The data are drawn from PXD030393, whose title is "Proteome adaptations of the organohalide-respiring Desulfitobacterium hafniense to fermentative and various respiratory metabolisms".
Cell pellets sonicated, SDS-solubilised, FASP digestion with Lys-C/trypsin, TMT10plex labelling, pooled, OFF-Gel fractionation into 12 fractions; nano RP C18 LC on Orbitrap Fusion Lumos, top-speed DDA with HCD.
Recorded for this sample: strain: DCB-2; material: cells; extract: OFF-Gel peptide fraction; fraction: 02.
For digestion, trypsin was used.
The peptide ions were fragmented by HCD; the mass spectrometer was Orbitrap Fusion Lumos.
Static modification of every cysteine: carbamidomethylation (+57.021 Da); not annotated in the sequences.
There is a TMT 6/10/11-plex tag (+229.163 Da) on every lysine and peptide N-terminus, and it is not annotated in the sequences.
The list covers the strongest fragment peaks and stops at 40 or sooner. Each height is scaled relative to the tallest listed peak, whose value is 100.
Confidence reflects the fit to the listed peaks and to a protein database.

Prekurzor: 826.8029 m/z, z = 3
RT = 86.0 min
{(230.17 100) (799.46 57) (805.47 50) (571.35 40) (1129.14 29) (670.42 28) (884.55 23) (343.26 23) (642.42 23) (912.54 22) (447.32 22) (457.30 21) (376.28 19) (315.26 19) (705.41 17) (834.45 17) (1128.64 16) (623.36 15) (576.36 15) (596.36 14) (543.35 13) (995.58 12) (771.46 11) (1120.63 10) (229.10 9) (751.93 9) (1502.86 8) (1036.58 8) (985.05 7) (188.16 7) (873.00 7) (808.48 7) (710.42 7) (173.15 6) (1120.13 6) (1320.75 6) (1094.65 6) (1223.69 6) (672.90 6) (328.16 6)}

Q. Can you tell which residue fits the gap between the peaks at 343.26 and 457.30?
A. A residue mass of 114.04, that of asparagine (N), matches the observed gap of 114.04.

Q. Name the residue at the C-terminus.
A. Lysine [K].

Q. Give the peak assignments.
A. int NN at 229.10, cleaved tag at 230.17, a1 at 315.26, int NNV at 328.16, b1 at 343.26, y1 at 376.28, y2 at 447.32, b2 at 457.30, a3 at 543.35, b3 at 571.35, y3 at 576.36, y6^2 at 596.36, a4 at 642.42, b4 at 670.42, y4 at 705.41, y8^2 at 710.42, a5 at 771.46, b5 at 799.46, p-64^3 at 805.47, y5 at 834.45, a6 at 884.55, b6 at 912.54, b7-64 at 995.58, b8-64 at 1094.65, b9-64 at 1223.69, y7 at 1320.75, y9-64 at 1502.86

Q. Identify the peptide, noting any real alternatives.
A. LNNVEIM[Oxidation]VEKEEEAK
Conf.: 99%

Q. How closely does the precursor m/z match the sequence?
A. A theoretical m/z of 826.7958 puts the error at +8.6 ppm.

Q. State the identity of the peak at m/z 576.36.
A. The peak at m/z 576.36 comes from y3, that is, the last 3 residues (EAK), charge 1+.

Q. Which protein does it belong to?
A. DNA-directed RNA polymerase subunit alpha (rpoA, B8G1Z4), residues 231 to 245.